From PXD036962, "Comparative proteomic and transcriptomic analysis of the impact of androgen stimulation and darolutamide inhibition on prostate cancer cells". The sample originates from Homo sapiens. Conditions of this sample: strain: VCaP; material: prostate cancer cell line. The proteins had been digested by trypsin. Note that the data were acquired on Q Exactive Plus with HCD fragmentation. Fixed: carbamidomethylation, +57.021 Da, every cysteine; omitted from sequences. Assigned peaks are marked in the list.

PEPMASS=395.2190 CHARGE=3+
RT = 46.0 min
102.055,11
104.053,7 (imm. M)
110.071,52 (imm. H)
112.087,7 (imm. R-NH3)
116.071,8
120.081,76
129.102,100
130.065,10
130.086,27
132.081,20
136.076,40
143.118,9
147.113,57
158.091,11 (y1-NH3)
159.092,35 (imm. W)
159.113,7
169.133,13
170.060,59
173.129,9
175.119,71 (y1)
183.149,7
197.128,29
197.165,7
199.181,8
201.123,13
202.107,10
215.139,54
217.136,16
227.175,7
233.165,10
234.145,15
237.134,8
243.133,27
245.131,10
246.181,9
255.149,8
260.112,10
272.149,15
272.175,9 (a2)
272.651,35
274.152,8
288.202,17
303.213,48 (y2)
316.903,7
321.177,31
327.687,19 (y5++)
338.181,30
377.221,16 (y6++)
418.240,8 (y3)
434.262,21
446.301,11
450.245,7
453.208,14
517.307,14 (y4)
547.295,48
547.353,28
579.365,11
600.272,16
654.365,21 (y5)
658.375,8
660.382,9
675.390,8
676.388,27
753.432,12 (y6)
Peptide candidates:
1. WLMVHVDKR, probability 99%
Modifications: none; Monoisotopic mass: 1182.6332 Da; Matched intensity: 24%; Cleavages seen: 6 of 8; Protein: Ubiquitin carboxyl-terminal hydrolase 47 (USP47, Q96K76); Residues: 1051-1059; Species: Homo sapiens; Stretches of unproven order: W1-M3